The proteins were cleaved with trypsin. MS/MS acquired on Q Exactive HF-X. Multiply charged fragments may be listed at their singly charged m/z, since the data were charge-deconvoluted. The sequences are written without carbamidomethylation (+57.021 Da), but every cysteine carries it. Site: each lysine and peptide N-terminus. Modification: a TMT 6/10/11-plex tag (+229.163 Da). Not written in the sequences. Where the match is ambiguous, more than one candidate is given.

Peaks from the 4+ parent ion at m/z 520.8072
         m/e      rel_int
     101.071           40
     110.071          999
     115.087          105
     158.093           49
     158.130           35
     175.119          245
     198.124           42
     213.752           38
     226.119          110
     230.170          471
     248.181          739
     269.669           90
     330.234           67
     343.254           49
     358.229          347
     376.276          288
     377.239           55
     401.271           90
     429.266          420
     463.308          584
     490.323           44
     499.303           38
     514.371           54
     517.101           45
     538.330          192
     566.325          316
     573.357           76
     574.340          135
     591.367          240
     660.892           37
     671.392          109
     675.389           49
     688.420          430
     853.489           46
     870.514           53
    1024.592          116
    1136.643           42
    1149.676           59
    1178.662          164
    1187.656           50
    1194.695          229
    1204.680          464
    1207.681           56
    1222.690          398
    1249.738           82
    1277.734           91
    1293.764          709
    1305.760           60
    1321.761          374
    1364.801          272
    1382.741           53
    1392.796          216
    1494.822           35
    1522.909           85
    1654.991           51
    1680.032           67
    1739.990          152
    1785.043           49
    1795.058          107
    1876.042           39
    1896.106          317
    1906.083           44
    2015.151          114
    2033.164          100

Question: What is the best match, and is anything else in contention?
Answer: FLSHRPGPTVAPQSK
Estimated confidence: confident, 99%

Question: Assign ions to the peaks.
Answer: imm H = 110.07 | a10 = 1293.76 | y2 = 463.31 | cleaved tag = 230.17 | b9-18 = 1204.68 | y4 = 688.42 | b9 = 1222.69 | b10 = 1321.76 | y1 = 376.28 | a11 = 1364.80 | y3 = 591.37 | a9 = 1194.70 | b11 = 1392.80 | y3-17 = 574.34 | b7 = 1024.59 | internal PQ = 226.12 | y4-17 = 671.39 | y3-18 = 573.36 | b1 = 377.24 | b5 = 870.51 | y11-17(2+) = 675.39 | b5-17 = 853.49 | b2 = 490.32 | internal PQ-28 = 198.12 | imm Q = 101.07

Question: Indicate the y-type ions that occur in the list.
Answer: y1, y2, y3 and y4.

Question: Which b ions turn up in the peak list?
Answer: b1, b2, b5, b7, b9, b10 and b11.